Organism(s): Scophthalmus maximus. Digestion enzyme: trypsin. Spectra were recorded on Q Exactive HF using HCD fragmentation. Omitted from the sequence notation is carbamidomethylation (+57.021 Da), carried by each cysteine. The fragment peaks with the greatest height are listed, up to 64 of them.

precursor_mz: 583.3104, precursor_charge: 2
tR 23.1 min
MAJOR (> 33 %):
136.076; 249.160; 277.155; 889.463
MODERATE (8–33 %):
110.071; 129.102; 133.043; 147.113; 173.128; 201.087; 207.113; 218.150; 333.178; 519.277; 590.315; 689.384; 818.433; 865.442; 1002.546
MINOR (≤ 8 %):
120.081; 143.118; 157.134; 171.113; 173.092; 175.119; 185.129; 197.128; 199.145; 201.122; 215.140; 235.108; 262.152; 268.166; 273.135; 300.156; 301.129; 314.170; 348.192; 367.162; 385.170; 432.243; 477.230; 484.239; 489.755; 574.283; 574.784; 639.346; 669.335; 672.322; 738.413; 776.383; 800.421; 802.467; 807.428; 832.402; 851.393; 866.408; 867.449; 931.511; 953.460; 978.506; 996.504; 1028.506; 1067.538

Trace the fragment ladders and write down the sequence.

The precursor ion (m/z 583.3104, charge 2+) has a neutral mass of 1164.606 Da.

The y series is read from the C-terminus and starts from water plus a proton (19.018):
y1 147.113: +128.095 = K
y2 218.150: +71.037 = A
y3 333.178: +115.028 = D
y4 432.243: +99.065 = V
y5 519.277: +87.034 = S
y6 590.315: +71.038 = A
y7 689.384: +99.069 = V
y8 818.433: +129.049 = E
y9 889.463: +71.030 = A
y10 1002.546: +113.083 = L/I
Final y -> MH+: 163.07 = Y

b ladder (N-terminus first), start = proton (1.007):
b2 277.155: +276.148 = a gap that fits L/I + Y (order open)
b3 348.192: +71.037 = A
b4 477.230: +129.038 = E

The peptide assignment is YLAEVASVDAK, for which the calculated mass is 1164.603 Da. The masses do not tell L from I, so that choice is not read from the ladders.

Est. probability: 99%
Peak assignments: y1-H2O at 129.102 | immonium Y at 136.076 | y1 at 147.113 | internal LA-CO at 157.134 | internal AE-CO at 173.092 | internal LA at 185.129 | internal AE at 201.087 | y2-NH3 at 201.122 | y2 at 218.150 | a2 at 249.160 | b2 at 277.155 | internal LAE at 314.170 | y3 at 333.178 | b3 at 348.192 | y4 at 432.243 | b4 at 477.230 | y5 at 519.277 | y6 at 590.315 | y7 at 689.384 | y8-H2O at 800.421 | y8 at 818.433 | y9 at 889.463 | y10 at 1002.546
Likely also present: VAEEVYLSTR (2+, m/z 583.80): b2 at 171.113 | y1 at 175.119 | b3 at 300.156 | y5 at 639.346 | y6 at 738.413 | y8 at 996.504 | y9 at 1067.538